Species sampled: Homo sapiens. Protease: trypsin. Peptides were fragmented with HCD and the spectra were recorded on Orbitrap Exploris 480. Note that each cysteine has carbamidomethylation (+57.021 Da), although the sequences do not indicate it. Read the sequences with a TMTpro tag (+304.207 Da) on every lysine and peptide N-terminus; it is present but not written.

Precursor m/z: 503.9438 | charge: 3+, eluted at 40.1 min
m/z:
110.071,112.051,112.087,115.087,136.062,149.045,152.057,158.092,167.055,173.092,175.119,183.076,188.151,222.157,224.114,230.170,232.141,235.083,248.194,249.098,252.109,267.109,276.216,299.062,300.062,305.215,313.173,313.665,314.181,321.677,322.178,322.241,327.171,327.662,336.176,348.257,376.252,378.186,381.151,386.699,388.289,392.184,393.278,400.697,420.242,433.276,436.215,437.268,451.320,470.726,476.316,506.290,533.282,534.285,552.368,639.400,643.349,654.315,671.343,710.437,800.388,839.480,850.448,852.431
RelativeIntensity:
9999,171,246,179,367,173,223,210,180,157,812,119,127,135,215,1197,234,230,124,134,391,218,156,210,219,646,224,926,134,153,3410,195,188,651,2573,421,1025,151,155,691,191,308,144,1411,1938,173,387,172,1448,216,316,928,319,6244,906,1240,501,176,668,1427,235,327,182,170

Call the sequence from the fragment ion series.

Taking the precursor at m/z 503.9438 with its charge of 3+, we get a neutral mass of 1508.810 Da.

We read the y series from the C-terminus, starting from water plus a proton (19.018):
y1 451.320: +432.302 = K(+304.21)
y2 552.368: +101.048 = T
y3 639.400: +87.032 = S
y4 710.437: +71.037 = A
y5 839.480: +129.043 = E
Going from the last y ion to the whole peptide (MH+): 670.34 = a gap of unknown composition

The b series goes from the N-terminus, and its starting value is a proton (1.007):
b1 420.242: +419.235 = D with the terminal +304.21
b2 534.285: +114.043 = N
b3 671.343: +137.058 = H
b4 800.388: +129.045 = E

Matched peptide: DNHEASTK. Calculated mass: 1508.808 Da.

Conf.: 99%
Fragment ions:
| m/z | ion |
|---|---|
| 110.071 | Imm-H |
| 534.285 | b2 |
| 336.176 | b3++ |
| 420.242 | b1 |
| 451.320 | y1 |
| 710.437 | y4 |
| 400.697 | b4++ |
| 639.400 | y3 |
| 506.290 | a2 |
| 552.368 | y2 |
| 671.343 | b3 |
| 327.662 | b3-NH3++ |
| 305.215 | cleaved tag |
| 643.349 | a3 |
| 252.109 | int(NH) |
| 436.215 | b5++ |
| 839.480 | y5 |
| 392.184 | b4-NH3++ |
| 800.388 | b4 |
| 267.109 | int(HE) |
| 470.726 | b6-H2O++ |
| 224.114 | int(NH-CO) |
| 327.171 | b3-H2O++ |
| 654.315 | b3-NH3 |
| 381.151 | int(NHE) |
| 249.098 | int(HE-H2O) |